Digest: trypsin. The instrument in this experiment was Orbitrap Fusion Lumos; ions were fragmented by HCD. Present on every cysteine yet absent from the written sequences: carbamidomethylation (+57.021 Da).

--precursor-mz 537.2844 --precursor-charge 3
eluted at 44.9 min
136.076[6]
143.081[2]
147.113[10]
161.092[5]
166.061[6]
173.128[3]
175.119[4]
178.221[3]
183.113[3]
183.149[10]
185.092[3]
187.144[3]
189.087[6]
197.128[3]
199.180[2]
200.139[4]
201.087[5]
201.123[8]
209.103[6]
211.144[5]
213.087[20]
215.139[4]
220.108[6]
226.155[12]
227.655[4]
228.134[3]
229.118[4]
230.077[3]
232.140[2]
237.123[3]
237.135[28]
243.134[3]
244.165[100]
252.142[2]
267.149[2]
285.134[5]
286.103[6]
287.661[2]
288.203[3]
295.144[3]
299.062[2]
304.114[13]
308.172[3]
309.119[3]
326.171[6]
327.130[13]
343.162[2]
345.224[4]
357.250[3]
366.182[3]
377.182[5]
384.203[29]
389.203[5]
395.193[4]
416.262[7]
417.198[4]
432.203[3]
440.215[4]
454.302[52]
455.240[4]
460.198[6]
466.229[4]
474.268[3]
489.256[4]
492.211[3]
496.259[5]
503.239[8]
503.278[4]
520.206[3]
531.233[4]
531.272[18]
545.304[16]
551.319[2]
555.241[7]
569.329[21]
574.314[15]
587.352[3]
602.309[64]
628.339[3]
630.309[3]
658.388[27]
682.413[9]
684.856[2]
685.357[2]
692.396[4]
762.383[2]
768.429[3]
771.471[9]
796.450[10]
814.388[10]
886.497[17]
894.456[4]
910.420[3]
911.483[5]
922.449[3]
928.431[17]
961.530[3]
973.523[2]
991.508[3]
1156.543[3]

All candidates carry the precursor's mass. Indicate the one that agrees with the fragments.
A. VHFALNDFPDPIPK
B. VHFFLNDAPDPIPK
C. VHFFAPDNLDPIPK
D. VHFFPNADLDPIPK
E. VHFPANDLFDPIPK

It's C: VHFFAPDNLDPIPK. Matched b and y ions by option: 10 for A, 10 for B, 16 for C, 12 for D and 10 for E.

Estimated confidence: near certain
Fragment assignments: 147.113: y1; 244.165: y2; 357.250: y3; 454.302: y4; 227.655: y4++; 569.329: y5; 682.413: y6; 796.450: y7; 911.483: y8; 237.135: b2; 384.203: b3; 531.272: b4; 602.309: b5; 814.388: b7; 928.431: b8; 1156.543: b10; 226.155: y2-H2O; 551.319: y5-H2O; 894.456: y8-NH3; 991.508: y9-NH3; 496.259: y9-NH3++; 910.420: b8-H2O; 503.278: a4; 574.314: a5; 183.149: int. PI-CO; 185.092: int. PD-CO; 200.139: int. NL-CO; 201.123: int. LD-CO; 211.144: int. PI; 213.087: int. PD; 228.134: int. NL; 229.118: int. LD; 230.077: int. DN; 267.149: int. FF-CO; 285.134: int. HF; 295.144: int. FF; 326.171: int. LDP; 327.130: int. PDN; 343.162: int. DNL; 366.182: int. FFA; 432.203: int. HFF; 440.215: int. PDNL; 503.239: int. HFFA; 555.241: int. PDNLD